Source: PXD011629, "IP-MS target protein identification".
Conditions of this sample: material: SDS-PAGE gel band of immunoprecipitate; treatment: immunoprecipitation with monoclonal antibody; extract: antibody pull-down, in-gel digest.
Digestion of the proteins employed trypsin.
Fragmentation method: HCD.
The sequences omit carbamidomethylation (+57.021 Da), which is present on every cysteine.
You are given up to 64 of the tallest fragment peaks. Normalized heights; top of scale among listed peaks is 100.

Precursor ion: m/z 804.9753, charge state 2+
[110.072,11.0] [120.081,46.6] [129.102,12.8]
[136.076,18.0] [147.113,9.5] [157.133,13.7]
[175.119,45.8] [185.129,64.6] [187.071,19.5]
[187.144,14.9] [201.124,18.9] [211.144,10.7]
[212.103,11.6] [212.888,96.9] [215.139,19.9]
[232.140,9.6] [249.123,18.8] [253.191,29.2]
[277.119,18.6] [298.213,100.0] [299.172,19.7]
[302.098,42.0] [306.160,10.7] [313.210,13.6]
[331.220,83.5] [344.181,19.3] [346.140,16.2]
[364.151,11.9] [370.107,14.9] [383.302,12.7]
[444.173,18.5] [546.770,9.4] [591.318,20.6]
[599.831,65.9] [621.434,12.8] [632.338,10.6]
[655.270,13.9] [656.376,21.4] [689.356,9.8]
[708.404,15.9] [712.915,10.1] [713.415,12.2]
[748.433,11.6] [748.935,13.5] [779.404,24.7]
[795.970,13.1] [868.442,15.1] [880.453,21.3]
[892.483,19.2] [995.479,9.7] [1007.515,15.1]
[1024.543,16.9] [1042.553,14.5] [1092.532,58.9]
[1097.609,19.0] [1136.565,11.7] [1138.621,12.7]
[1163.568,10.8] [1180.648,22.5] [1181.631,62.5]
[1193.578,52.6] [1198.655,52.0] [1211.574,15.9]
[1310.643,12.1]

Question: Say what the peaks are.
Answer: 298.213 = b3 | 331.220 = y2 | 599.831 = y10++ | 185.129 = b2 | 1181.631 = y10-NH3 | 1198.655 = y10 | 175.119 = y1 | 1180.648 = y10-H2O | 656.376 = y11++ | 591.318 = y10-NH3++ | 157.133 = a2 | 313.210 = y2-H2O | 748.935 = y13++ M+1 | 795.970 = prec-H2O++ | 621.434 = b6 | 713.415 = y12++ M+1 | 748.433 = y13++ | 712.915 = y12++

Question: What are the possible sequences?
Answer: IALLPLLQAETDRR
How sure: confident, 99%
Close rivals: none found

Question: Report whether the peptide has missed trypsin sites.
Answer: The chain stayed uncut after R13, which makes 1.

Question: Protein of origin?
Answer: NADH dehydrogenase [ubiquinone] 1 alpha subcomplex subunit 13 (NDUFA13, Q9P0J0, Homo sapiens), residues 69 to 82.